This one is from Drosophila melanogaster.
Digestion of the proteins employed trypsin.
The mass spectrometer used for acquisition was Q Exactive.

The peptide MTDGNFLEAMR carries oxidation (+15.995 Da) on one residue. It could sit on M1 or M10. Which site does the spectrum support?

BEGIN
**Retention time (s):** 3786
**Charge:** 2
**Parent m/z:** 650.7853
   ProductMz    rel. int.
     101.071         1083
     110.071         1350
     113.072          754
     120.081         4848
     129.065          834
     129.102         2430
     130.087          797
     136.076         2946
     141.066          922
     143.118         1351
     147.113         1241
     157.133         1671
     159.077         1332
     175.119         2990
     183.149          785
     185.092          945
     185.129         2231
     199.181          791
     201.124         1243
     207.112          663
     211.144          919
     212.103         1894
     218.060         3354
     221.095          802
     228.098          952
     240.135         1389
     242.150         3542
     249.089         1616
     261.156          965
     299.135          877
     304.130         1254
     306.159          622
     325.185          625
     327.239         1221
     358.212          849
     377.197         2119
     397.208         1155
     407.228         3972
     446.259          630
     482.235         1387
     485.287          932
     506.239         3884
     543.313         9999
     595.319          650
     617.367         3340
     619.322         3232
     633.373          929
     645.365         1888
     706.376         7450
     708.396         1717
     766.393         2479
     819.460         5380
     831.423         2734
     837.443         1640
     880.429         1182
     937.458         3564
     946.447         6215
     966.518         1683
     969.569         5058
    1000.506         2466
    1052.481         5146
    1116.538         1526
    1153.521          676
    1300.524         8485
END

M(ox)TDGNFLEAMR, with M1 as the site. The evidence from y4 at 506.239, y8 at 937.458 and y9 at 1052.481 fits M1 and not M10.

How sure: 99%
Peaks accounted for:
ion	m/z
y9	1052.481
imm. F	120.081
y4	506.239
y8	937.458
y5	619.322
y1	175.119
y6	766.393
y3	377.197
b2	249.089
y7	880.429
b2-CH4SO	185.092
a2	221.095
y10	1153.521
y2	306.159